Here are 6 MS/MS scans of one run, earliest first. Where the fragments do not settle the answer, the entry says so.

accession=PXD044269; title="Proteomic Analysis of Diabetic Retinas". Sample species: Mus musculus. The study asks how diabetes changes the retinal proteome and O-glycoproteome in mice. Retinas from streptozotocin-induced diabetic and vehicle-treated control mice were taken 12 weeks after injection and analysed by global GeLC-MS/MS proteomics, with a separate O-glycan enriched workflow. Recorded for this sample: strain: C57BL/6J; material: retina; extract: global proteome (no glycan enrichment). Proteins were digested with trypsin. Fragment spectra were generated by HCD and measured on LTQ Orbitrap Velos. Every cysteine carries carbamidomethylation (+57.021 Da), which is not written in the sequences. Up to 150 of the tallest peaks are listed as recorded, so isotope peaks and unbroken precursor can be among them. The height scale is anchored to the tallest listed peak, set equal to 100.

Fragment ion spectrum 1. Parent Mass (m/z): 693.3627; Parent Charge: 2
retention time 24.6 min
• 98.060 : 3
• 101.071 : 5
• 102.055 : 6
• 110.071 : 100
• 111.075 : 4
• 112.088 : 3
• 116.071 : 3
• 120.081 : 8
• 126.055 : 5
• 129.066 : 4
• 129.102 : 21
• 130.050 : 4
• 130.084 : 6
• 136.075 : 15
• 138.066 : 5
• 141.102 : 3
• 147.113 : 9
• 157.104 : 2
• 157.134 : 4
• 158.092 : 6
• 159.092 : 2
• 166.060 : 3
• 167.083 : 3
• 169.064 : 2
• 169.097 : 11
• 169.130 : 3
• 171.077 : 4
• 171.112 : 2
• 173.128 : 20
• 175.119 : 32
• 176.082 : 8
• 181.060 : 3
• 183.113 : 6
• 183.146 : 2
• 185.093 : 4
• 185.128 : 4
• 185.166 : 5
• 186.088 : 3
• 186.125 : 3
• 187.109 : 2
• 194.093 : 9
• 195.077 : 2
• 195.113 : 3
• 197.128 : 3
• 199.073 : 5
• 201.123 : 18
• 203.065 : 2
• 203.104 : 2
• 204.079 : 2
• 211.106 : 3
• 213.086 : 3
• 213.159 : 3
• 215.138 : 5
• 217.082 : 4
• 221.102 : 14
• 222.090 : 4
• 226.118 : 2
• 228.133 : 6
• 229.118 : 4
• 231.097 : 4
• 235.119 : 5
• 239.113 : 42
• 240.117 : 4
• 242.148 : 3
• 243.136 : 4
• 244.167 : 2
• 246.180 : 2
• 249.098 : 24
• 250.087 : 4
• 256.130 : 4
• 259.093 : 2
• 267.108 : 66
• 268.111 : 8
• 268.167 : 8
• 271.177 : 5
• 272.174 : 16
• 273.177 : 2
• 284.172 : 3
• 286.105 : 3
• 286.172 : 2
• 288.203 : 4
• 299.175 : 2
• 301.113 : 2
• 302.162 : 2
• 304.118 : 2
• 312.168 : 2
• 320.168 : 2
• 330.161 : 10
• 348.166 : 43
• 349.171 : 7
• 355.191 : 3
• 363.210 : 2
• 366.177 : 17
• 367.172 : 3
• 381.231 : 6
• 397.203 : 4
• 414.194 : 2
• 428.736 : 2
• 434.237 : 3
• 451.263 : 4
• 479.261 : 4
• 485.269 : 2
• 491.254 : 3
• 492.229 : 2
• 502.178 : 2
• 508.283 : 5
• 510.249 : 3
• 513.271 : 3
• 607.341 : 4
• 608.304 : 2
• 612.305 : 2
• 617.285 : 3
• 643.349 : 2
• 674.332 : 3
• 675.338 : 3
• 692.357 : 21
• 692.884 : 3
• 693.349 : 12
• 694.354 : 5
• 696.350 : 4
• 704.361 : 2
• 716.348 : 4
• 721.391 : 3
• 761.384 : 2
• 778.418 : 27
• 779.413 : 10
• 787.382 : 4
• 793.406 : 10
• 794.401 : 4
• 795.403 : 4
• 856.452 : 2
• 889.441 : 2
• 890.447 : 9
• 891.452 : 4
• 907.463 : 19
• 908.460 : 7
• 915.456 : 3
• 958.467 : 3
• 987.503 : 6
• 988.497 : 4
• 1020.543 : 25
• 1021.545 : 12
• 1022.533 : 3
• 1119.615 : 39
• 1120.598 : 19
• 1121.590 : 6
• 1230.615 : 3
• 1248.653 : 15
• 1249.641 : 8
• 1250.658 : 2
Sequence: HEVLEGNVGYLR
How sure: confident, 99%
Competing matches: none
Modified residues: none | Precursor mass error: +0.7 ppm | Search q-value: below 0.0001
Peak assignments: immonium H 110.071, b2 267.108, b3-H2O 348.166, a2 239.113, y10 1119.615, y1 175.119, y7 778.418, y9 1020.543, b2-H2O 249.098, y8 907.463, int EV-CO 201.123, b3 366.177, y11 1248.653, immonium Y 136.075, y9 M+1 1021.545, b2 M+1 268.111, y8 M+1 908.460, b3-H2O M+1 349.171, y1-NH3 158.092, immonium E 102.055, int VL-CO 185.166, y4 508.283, y2-NH3 271.177, int EV 229.118, y3 451.263, y2 288.203, b4 479.261, immonium H M+1 111.075, a2 M+1 240.117, y3-NH3 434.237, y4-NH3 491.254, int EV-H2O 211.106, int VL 213.159, immonium R-NH3 112.088, y6 721.391, b5 608.304, y8-H2O 889.441, int EGN 301.113, y7-NH3 761.384

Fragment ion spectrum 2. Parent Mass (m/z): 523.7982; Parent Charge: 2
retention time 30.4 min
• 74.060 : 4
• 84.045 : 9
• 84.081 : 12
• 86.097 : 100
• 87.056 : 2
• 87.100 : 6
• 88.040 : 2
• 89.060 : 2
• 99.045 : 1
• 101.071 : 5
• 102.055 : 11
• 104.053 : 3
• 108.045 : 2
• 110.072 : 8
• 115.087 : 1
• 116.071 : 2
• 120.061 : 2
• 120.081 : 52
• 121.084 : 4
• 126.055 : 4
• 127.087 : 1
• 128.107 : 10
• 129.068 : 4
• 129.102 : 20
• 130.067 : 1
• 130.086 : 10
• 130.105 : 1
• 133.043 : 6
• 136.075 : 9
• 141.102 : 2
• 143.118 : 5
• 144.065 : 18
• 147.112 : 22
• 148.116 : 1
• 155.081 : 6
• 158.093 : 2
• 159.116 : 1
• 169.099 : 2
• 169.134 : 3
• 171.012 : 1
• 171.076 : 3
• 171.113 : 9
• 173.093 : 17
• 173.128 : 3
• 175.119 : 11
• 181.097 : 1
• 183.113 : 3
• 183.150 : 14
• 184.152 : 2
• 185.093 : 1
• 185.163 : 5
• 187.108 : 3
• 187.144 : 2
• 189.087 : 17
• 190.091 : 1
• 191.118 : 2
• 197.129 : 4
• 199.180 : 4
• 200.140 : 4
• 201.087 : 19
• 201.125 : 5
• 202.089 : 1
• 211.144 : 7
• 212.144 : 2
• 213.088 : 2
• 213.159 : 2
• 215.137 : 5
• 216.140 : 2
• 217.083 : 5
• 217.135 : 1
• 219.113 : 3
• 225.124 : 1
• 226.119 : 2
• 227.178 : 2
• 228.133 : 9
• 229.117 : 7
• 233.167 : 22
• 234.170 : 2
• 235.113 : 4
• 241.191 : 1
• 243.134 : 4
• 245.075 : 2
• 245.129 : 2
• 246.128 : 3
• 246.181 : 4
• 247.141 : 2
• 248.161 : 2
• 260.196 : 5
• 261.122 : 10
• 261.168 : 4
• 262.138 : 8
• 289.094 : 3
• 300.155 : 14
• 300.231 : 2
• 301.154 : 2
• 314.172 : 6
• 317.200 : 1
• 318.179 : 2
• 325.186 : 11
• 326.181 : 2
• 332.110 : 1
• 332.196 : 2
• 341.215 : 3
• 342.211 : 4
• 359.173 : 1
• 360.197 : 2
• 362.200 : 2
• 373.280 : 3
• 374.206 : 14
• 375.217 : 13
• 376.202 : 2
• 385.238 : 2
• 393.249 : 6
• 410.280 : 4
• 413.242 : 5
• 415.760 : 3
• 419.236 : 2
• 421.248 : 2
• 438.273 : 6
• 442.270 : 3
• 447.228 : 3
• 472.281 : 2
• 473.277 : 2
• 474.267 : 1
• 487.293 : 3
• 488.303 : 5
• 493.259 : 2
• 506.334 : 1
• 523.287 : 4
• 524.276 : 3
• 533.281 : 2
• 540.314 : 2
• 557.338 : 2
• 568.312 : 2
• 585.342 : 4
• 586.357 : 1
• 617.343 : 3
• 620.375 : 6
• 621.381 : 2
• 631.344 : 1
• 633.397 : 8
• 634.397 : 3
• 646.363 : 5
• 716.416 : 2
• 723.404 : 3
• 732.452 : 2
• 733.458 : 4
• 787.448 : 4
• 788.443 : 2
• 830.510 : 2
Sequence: DTPLNIFVK
How sure: confident, 99%
Competing matches: none
Modified residues: none | Precursor mass error: +1.0 ppm | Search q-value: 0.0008 | Protein: FRY like transcription coactivator (Fryl, F8VQ05) | Residues: 401-409
Peak assignments: immonium L/I 86.097, immonium F 120.081, y1 147.112, y1-H2O 129.102, a2 189.087, immonium K-NH3 84.081, int PLN 325.186, y1-NH3 130.086, y5 620.375, immonium L/I M+1 87.100, int PLNI 438.273, y3 393.249, b2 217.083, immonium F M+1 121.084, y6 733.458, immonium T 74.060, y2 246.181, int PLNIF 585.342, y7²⁺ 415.760, int LNI 341.215, a1 88.040, y7 830.510, y5 M+1 621.381, immonium N 87.056, y1-H2O M+1 130.105, y4 506.334, int NIFV 474.267, a2 M+1 190.091, y1 M+1 148.116

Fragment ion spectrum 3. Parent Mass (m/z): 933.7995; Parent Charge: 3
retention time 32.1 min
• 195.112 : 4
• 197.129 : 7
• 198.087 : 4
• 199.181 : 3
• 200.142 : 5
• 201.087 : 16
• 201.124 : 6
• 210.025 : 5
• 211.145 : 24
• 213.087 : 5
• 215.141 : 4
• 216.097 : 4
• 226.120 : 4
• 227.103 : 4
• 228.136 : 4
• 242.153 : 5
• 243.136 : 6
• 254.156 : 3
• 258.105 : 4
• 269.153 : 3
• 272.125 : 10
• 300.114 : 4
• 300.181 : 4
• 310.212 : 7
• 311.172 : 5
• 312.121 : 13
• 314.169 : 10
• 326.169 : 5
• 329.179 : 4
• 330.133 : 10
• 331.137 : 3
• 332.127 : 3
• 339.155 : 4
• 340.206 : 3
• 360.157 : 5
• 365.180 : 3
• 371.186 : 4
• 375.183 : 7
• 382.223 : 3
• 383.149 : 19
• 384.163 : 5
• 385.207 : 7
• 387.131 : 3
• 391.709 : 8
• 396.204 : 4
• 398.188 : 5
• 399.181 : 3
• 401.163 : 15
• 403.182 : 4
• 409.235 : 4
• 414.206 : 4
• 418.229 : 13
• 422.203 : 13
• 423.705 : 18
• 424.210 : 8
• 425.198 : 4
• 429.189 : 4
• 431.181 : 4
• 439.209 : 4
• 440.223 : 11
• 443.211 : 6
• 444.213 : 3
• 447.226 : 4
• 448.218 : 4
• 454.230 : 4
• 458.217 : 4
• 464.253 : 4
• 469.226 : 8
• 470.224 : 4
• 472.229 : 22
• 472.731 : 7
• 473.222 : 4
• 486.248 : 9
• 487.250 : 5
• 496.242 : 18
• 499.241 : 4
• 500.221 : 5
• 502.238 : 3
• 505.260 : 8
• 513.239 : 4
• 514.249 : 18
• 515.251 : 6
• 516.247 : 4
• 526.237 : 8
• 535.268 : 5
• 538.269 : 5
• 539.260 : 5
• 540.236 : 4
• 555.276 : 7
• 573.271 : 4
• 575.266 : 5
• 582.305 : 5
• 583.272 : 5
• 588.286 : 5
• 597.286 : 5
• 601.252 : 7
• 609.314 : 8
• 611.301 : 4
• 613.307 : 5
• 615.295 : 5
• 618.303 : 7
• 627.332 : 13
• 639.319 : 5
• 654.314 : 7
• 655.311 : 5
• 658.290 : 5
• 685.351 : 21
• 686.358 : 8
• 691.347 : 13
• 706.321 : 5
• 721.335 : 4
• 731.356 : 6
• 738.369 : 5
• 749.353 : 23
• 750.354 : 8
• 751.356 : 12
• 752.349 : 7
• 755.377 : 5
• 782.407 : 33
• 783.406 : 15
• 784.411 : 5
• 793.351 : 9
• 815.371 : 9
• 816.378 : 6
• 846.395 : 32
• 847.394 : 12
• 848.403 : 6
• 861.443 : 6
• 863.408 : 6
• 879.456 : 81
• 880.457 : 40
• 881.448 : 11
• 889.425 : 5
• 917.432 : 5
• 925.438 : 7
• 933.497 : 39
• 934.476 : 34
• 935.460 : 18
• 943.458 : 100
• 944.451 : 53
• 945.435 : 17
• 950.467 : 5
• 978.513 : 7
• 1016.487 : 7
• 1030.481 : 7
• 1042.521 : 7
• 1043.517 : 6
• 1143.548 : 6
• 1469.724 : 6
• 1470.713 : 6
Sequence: EAEALLQSMGLTTDSPIVPPPM(+15.99)SPSSK
How sure: fairly confident, 90%
Competing matches: none
Modified residues: oxidation on M22 | Precursor mass error: +1.7 ppm | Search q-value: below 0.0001 | Protein: Cytoplasmic dynein 1 intermediate chain 2 (Dync1i2, O88487) | Residues: 59-85
Peak assignments: y9 943.458, y9-CH4SO 879.456, y9-CH4SO M+1 880.457, y8-CH4SO 782.407, y8 846.395, y7 749.353, y9²⁺ 472.229, y7-CH4SO 685.351, b4-H2O 383.149, b5 514.249, b5-H2O 496.242, y8²⁺ 423.705, b2 201.087, y8-CH4SO M+1 783.406, b4 401.163, y4 418.229, b6 627.332, b3-H2O 312.121, y8 M+1 847.394, int AEA 272.125, b3 330.133, int EAL 314.169, y7 M+1 750.354, y7-CH4SO M+1 686.358, y8²⁺ M+1 424.210, b6-H2O 609.314, y5 505.260, int AEAL 385.207, y7²⁺ 375.183, int PIV 310.212, y10 1042.521, y9²⁺ M+1 472.731, y9-H2O 925.438, b10 1030.481, b11 1143.548, b5 M+1 515.251, y10 M+1 1043.517, y8 M+2 848.403, b7 755.377, int LQS-H2O 311.172, y8-CH4SO M+2 784.411, b7-NH3 738.369, int LQS 329.179, b3 M+1 331.137, int PM(+15.99)S 332.127

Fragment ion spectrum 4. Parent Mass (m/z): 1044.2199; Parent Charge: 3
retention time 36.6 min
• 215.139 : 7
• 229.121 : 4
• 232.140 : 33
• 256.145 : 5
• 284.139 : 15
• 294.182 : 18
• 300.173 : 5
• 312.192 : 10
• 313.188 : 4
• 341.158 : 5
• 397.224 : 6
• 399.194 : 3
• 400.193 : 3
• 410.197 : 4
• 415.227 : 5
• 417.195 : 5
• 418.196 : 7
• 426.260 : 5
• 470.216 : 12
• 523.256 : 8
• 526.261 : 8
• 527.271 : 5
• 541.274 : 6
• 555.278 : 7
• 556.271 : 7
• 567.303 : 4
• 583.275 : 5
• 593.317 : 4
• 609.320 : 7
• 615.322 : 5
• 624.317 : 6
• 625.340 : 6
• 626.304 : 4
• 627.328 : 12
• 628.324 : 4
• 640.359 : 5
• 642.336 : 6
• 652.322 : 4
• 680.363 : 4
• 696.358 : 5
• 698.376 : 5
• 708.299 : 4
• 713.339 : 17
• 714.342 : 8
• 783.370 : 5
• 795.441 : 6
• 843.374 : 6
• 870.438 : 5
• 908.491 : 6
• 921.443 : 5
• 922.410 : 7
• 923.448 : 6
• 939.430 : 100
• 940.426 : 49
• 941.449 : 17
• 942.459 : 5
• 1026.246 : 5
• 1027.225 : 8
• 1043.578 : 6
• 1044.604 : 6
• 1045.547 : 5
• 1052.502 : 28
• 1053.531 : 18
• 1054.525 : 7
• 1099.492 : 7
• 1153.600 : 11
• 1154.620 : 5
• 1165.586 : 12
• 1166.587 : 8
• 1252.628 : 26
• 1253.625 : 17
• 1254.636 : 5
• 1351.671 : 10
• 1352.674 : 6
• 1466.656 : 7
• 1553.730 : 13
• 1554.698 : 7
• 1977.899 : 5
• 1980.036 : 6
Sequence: LVTSGPWLEVAPITLSDVSIIPESAHADGR
How sure: fairly confident, 90%
Competing matches: none
Modified residues: none | Precursor mass error: +1.0 ppm | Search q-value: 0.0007 | Protein: Tectonin beta-propeller repeat-containing protein 1 (Tecpr1, Q80VP0) | Residues: 925-954
Peak assignments: y9 939.430, y9 M+1 940.426, y2 232.140, y10 1052.502, y12 1252.628, int PIT-H2O 294.182, y7 713.339, y12 M+1 1253.625, int PW 284.139, y15 1553.730, y11 1165.586, y9²⁺ 470.216, b11 1153.600, int PIT 312.192, y13 1351.671, int PWLE 526.261, y7 M+1 714.342, y11 M+1 1166.587, y9-NH3 922.410, int IT 215.139, y4 418.196, y13 M+1 1352.674, int PWL 397.224, int GPW 341.158, int PW-CO 256.145, y12 M+2 1254.636, int TLSD 417.195, y6 626.304, y4-H2O 400.193

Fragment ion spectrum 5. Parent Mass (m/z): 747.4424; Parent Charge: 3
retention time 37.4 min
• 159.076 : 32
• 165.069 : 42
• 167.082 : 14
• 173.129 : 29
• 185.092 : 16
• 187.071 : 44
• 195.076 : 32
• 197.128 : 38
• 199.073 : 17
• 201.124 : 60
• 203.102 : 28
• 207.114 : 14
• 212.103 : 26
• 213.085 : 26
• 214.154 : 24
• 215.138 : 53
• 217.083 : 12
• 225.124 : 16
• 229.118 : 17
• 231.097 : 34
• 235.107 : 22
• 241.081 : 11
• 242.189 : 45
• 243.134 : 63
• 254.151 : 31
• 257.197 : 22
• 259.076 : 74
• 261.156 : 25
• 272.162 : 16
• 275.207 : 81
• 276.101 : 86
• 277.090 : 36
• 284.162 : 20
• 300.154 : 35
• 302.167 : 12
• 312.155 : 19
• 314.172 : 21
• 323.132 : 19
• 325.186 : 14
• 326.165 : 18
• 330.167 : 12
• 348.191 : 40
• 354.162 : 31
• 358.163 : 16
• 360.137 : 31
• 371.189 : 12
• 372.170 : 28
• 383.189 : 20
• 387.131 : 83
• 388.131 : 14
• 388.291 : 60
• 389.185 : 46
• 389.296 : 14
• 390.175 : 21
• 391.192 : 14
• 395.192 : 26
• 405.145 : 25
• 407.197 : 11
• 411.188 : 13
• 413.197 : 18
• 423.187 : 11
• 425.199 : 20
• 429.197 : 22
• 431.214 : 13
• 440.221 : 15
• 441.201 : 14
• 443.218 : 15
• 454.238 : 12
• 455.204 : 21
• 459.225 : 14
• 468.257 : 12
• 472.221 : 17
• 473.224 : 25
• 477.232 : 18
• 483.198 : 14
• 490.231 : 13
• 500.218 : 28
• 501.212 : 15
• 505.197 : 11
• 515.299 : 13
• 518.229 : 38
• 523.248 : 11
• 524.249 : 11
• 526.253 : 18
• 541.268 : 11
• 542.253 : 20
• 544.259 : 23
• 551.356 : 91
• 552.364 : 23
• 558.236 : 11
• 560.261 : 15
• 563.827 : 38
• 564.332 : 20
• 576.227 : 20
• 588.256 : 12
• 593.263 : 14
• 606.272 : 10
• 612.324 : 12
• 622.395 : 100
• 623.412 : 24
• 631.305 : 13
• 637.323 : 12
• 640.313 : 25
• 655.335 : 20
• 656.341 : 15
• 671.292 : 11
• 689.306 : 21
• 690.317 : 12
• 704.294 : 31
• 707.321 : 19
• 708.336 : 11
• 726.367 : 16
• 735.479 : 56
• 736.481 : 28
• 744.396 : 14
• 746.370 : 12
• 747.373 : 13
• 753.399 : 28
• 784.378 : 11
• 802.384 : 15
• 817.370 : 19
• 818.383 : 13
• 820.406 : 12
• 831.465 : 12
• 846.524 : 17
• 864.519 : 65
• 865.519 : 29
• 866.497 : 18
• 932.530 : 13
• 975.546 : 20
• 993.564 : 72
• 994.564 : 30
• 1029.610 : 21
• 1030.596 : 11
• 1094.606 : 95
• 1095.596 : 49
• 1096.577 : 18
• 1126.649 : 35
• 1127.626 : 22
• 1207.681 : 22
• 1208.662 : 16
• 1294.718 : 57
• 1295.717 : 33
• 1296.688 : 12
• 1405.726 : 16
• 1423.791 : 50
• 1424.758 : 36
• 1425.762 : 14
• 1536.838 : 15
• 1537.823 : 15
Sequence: TTTLSILTGLLPPTSGTVLIGGK
How sure: tentative, 60%
Competing matches: something unlisted, tentative, 40%
Peak assignments: y12²⁺ 563.827, y12 1126.649, b2 203.102, y3 261.156, y12²⁺ M+1 564.332, b2-H2O 185.092, y10 932.530, y11²⁺ 515.299
Apparently also in the isolation window: ADLEM(+15.99)QIESLTEELAYLKK (3+, m/z 747.38): b2 187.071, y2 275.207, b3 300.154, y3 388.291, b4 429.197, y4 551.356, y5 622.395, b6 704.294, y6 735.479, y7 864.519, y8 993.564, y9 1094.606, y11 1294.718

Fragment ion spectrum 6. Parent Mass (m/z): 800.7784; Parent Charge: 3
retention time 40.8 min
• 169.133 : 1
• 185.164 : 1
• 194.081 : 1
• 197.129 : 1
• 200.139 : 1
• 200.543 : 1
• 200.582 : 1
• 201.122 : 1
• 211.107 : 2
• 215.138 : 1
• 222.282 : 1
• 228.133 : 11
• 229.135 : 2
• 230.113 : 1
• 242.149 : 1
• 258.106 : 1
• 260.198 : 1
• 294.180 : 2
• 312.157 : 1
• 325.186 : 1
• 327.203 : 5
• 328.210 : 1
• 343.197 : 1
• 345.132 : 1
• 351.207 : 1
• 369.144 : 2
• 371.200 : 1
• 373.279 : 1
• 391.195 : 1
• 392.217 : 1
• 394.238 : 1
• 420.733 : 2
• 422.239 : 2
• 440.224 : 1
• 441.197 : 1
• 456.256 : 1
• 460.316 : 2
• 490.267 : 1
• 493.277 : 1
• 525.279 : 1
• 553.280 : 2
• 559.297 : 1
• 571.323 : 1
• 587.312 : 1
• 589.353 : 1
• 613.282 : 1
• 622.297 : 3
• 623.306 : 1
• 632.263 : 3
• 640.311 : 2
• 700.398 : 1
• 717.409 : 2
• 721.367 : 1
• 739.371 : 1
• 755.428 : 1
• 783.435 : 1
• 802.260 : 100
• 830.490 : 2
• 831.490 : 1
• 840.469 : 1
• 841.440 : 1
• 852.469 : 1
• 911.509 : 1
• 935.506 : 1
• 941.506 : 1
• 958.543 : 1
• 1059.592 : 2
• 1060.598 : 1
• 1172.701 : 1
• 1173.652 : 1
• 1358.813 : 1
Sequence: VQVYPPVGAMSVLTQLQESLLK
How sure: confident, 99%
Competing matches: none
Modified residues: none | Precursor mass error: -0.0 ppm | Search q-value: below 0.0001 | Protein: S-arrestin (Sag, P20443) | Residues: 89-110
Peak assignments: b2 228.133, b3 327.203, y9 1059.592, y7 830.490, int PPV 294.180, int PPVGAM 553.280, b2-NH3 211.107, y6 717.409, int PPVGA 422.239, y4 460.316, b2 M+1 229.135, y10 1172.701, int PVGA 325.186, b9 911.509, y2 260.198, y5 589.353, int TQ 230.113, y9 M+1 1060.598, int LTQ 343.197, b8 840.469, int PV 197.129, y6-NH3 700.398, int QL 242.149, b7 783.435, y8 958.543, y7 M+1 831.490, b4 490.267, a2 200.139, int PV-CO 169.133, y12 1358.813, b5 587.312, int QE 258.106, int QVY 391.195, int LT 215.138, int SL 201.122, y3 373.279